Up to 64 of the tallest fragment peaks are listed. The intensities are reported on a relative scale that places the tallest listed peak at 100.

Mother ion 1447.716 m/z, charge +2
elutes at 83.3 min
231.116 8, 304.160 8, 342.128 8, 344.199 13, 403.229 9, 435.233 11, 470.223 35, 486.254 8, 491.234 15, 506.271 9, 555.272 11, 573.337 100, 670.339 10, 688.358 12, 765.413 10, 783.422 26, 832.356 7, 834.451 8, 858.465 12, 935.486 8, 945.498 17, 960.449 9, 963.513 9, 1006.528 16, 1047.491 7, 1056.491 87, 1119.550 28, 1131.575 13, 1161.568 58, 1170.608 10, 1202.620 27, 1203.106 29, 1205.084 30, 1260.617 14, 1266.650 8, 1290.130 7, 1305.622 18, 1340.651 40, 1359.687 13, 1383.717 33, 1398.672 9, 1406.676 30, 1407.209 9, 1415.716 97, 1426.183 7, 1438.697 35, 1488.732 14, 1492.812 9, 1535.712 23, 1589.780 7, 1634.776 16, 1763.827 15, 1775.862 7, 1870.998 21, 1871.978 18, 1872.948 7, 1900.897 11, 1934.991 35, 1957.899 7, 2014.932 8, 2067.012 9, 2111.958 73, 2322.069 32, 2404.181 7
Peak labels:
b2: 231.116
b3: 344.199
y3: 435.233
b4: 491.234
y4: 506.271
b7: 832.356
y8: 834.451
y9: 935.486
b8: 960.449
y10: 1006.528
y12: 1266.650
precursor-64^2: 1415.716
precursor-18^2: 1438.697
y14: 1492.812
y18: 1934.991
y22: 2404.181
Leading candidate: VMLM(+15.99)PEDKPETDLIM(+15.99)IATGTGIAPYR - 90%
Mods: oxidation on M4 and oxidation on M15; Calculated monoisotopic mass: 2893.4275 Da; Bonds covered: 12 of 25; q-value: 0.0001; Taxon: Ectocarpus siliculosus

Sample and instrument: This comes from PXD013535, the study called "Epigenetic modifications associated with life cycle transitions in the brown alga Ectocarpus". The sample was prepared from Ectocarpus siliculosus. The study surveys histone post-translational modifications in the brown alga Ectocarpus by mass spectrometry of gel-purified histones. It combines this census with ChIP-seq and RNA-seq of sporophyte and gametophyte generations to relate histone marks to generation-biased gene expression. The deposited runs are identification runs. Sample details: strain: Ec32; material: histones from isolated nuclei; extract: acid-extracted histones, SDS-PAGE gel band, protease digest. Protein cleavage by trypsin. The fragmentation method was HCD, and the measurements were made on Q Exactive HF-X.